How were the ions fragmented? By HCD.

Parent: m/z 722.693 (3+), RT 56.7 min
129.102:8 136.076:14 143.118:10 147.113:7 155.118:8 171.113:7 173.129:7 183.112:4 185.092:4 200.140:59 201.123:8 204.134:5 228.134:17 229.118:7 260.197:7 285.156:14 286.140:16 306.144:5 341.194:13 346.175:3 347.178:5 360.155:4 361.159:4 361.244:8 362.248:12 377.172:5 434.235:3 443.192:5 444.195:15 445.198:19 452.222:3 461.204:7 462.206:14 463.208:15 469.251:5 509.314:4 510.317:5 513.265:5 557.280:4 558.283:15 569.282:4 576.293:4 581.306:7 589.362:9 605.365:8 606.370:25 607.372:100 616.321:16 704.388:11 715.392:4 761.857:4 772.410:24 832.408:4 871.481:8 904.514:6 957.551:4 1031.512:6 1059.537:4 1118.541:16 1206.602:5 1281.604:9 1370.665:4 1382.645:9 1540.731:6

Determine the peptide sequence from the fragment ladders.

Neutral precursor mass: 2165.057 Da, from m/z 722.693 at charge 3+.

Start at 19.018 (water plus a proton) and follow the y series from the C-terminus:
y1 147.113: +128.095 = K
y2 204.134: +57.021 = G
y3 341.194: +137.060 = H
y4 469.251: +128.057 = Q
y5 616.321: +147.070 = F
y6 715.392: +99.071 = V
y7 772.410: +57.018 = G
y8 871.481: +99.071 = V
y9 1031.512: +160.031 = C(+57.02)
y10 1118.541: +87.029 = S
y11 1281.604: +163.063 = Y
y12 1382.645: +101.041 = T
y14 1540.731: +158.086 = a gap that fits A + S, or G + T (order open)
Going from the last y ion to the whole peptide (MH+): 625.33 = a gap (residues unknown)

b series, N-terminal residue first, counted from a proton (1.007):
b2 228.134: +227.127 = a gap that fits A + R, or L/I + N, or Q + V (order open)
b3 285.156: +57.022 = G
b5 513.265: +228.109 = a gap that fits D + L/I, or E + V, or M + P (order open)

Given the precursor mass, the b ion at 513.265 and the y ion at 1540.731 break bonds that are 113.08 apart: L/I

Putting the steps together: [gap 227.127]G[gap 228.109]L[gap 158.086]TYSC[Carbamidomethyl]VGVFQHGK. This is not a full sequence. L = Leu or Ile.

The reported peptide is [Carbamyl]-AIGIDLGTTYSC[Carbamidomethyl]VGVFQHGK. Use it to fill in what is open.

227.127: [Carbamyl]-AI, 227.127 by calculation
228.109: ID, 228.111 by calculation
158.086: GT, 158.069 by calculation
Calculated mass 2165.058 Da; observed 2165.057 Da.

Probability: 99%
Fragment annotation:
129.102: y1-H2O
136.076: imm(Y)
147.113: y1
200.140: a2
204.134: y2
228.134: b2
285.156: b3
286.140: int GID
341.194: y3
452.222: y4-NH3
469.251: y4
513.265: b5
616.321: y5
715.392: y6
761.857: y14-H2O(2+)
772.410: y7
871.481: y8
1031.512: y9
1118.541: y10
1281.604: y11
1382.645: y12
1540.731: y14